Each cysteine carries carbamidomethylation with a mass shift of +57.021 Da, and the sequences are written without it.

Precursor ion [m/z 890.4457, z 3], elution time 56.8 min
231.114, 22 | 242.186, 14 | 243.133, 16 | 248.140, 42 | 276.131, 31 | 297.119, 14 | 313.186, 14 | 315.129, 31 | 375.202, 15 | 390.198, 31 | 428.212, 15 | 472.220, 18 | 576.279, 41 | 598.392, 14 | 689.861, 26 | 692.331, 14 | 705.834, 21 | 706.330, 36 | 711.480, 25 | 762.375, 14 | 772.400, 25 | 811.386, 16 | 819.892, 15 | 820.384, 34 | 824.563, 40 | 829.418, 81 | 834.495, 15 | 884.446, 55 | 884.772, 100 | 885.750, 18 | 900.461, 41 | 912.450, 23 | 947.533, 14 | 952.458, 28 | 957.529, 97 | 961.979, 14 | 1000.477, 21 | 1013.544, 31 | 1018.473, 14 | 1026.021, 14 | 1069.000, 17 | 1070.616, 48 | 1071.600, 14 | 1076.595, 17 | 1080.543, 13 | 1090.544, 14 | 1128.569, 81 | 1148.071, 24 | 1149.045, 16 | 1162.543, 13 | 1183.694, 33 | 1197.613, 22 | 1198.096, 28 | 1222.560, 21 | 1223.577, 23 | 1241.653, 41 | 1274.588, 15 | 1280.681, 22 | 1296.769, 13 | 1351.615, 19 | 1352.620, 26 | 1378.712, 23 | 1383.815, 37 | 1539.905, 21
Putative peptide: no confident match
Observed mass: 2668.315 Da

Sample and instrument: Peptides were produced with trypsin as the protease. Instrument = Q Exactive HF.